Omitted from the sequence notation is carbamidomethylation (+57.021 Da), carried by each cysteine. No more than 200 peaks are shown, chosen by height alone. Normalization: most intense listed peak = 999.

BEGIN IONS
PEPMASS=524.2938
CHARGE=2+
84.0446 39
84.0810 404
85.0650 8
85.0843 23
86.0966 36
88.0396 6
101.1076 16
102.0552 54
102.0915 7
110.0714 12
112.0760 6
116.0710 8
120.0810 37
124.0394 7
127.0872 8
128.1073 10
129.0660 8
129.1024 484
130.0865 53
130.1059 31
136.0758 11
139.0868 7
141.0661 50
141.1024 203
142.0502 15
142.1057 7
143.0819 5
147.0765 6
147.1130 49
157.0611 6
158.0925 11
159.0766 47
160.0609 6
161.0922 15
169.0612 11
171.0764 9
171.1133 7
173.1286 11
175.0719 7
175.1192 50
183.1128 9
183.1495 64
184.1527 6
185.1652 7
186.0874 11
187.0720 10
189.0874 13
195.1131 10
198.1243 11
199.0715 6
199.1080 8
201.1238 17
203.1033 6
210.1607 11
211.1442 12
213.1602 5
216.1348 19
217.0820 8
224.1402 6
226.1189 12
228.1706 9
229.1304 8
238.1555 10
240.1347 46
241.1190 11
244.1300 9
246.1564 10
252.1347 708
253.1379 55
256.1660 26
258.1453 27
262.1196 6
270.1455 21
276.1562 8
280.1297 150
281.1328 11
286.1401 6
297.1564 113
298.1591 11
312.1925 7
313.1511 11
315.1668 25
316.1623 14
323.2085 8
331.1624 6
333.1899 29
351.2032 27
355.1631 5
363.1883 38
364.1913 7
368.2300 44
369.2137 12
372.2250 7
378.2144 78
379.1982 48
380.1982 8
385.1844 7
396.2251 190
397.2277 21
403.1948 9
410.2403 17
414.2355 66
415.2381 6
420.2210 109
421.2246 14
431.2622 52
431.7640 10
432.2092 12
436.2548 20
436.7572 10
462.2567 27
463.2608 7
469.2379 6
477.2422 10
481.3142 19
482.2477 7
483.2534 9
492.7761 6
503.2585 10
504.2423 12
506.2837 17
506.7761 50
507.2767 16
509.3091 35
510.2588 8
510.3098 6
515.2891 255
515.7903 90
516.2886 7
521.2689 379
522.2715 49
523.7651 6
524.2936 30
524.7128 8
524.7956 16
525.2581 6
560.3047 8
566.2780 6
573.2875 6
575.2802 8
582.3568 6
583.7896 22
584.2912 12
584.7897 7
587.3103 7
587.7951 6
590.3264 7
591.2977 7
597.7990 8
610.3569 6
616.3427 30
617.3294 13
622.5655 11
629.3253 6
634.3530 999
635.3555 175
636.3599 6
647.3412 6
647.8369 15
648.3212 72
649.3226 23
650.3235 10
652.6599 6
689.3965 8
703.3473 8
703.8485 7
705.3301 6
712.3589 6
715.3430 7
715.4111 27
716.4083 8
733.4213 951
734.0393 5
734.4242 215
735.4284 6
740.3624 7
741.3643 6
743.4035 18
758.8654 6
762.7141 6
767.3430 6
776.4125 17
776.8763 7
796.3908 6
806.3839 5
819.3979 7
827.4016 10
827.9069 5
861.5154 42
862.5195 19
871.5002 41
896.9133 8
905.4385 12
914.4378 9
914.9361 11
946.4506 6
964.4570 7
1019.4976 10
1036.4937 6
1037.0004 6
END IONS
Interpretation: unknown

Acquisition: Taxon: Borreliella burgdorferi. Experimental condition: run type: fraction series; strain: B31-5A4; extract: total proteome, high pH reversed-phase fractionation; fraction: fraction 8.